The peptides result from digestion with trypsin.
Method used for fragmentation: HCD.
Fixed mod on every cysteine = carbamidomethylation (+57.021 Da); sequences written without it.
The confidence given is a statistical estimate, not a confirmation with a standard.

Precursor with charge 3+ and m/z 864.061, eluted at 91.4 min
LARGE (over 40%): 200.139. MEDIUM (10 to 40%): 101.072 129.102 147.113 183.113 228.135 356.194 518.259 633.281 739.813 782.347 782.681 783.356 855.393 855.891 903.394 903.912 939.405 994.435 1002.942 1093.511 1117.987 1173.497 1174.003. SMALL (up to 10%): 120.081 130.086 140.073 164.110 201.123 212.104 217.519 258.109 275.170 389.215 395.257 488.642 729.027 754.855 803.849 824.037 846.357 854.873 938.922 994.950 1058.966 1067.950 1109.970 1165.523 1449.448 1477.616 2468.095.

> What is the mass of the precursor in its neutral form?
Mass (neutral) 2589.161 Da, computed as (m/z − 1.00728) × 3.

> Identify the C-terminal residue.
Lysine, i.e. K.

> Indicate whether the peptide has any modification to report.
Yes. What should be reported: deamidation on N18.

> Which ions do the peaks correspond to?
101.072 (immonium Q), 120.081 (immonium F), 129.102 (y1-H2O), 130.086 (y1-NH3), 147.113 (y1), 183.113 (internal-SL-H2O), 200.139 (a2), 201.123 (internal-SL), 228.135 (b2), 258.109 (internal-EQ), 275.170 (y2), 356.194 (b3), 389.215 (y3), 518.259 (y4), 633.281 (y5), 855.393 (b8-NH3), 903.394 (y15(2+)), 938.922 (y16(2+)), 994.435 (y17-NH3(2+)), 1002.942 (y17(2+)), 1058.966 (y18-NH3(2+)), 1117.987 (y19(2+)), 1173.497 (y20-NH3(2+)), 1477.616 (y12)

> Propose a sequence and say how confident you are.
- NLQTEQASLQSENTHFEN(+0.98)ENQK 95%

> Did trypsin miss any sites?
The peptide contains none.

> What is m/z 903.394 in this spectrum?
Identity of m/z 903.394: y15(2+) - the last 15 residues (SLQSENTHFENENQK), charge 2+.

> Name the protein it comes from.
Melanoma inhibitory activity protein 2 (MIA2, Q96PC5), residues 964 to 985.

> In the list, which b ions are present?
b2 and b3.